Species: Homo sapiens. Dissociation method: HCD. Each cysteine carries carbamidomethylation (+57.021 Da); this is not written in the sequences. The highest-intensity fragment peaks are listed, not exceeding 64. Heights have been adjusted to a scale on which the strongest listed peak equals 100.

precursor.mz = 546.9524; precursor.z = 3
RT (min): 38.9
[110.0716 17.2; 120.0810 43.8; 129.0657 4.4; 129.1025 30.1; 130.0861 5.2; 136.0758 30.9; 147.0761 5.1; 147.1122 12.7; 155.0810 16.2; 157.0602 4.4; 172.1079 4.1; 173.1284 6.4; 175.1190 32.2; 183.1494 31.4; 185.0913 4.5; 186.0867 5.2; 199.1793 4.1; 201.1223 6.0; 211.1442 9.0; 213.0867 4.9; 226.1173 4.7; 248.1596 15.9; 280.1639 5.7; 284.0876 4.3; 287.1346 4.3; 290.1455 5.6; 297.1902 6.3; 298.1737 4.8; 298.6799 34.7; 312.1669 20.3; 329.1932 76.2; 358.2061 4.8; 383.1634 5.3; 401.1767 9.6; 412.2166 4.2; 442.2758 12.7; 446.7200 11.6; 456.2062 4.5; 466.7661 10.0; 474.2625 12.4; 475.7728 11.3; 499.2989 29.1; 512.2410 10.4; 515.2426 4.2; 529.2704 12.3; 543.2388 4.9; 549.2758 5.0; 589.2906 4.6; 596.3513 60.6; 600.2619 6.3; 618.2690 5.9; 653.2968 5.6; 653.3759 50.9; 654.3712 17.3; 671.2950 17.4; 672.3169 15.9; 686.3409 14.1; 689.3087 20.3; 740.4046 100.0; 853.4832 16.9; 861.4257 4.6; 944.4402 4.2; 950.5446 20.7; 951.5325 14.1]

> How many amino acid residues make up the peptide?
Number of residues: 18.

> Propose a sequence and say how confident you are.
1. SSETGVGAPISGPGIPGR: 0.99

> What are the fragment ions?
internal GA 129.0657
a2 147.0761
internal GP 155.0810
b2-H2O 157.0602
internal IS-CO 173.1284
y1 175.1190
internal PI-CO 183.1494
internal IS 201.1223
internal PI 211.1442
internal GAP 226.1173
internal PIS-H2O 280.1639
internal PIS 298.1737
y6^2 298.6799
y3-NH3 312.1669
y3 329.1932
y4 442.2758
y10-H2O^2 466.7661
y10^2 475.7728
y5 499.2989
b6-H2O 543.2388
y6 596.3513
b7-H2O 600.2619
b7 618.2690
y7 653.3759
b8-H2O 671.2950
b8 689.3087
y8 740.4046
y9 853.4832
y10 950.5446

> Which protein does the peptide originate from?
Chitinase-3-like protein 1 (CHI3L1, P36222), residues 269 to 286.

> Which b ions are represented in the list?
b7 and b8.